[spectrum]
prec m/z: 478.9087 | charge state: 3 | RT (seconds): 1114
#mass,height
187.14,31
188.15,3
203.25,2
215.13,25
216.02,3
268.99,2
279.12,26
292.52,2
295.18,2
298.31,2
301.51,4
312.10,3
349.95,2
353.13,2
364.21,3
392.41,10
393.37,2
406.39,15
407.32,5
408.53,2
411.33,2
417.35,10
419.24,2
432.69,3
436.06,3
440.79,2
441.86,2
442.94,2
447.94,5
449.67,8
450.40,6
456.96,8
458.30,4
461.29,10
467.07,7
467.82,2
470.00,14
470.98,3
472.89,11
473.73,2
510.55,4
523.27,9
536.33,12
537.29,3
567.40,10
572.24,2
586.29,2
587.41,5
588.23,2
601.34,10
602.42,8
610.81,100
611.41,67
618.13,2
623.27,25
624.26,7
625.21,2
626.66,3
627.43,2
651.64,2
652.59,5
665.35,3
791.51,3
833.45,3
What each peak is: 536.33: y4, 623.27: y5 +S, 833.45: y7 +PL, 417.35: y7++, 652.59: y11++, 450.40: b8++, 537.29: y4 isotope, 624.26: y5 isotope
Best candidate: MQRGEPLSPEKY (99%)
Chemical formula: C62H99N17O20S | Calculated mass: 1433.6973 Da | Share of listed intensity explained: 13% | Backbone bonds with an ion: 4 of 11 | Protein match: Immunoglobulin mu heavy chain (P0DOX6) | Measured neutral mass: 1433.704 Da

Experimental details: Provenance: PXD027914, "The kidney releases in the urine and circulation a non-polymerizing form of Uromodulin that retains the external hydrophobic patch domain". organism=Homo sapiens. Proteins were proteolysed with chymotrypsin. Fragmentation was carried out by CID. Fragment masses are of low resolution, good to about 0.5 m/z.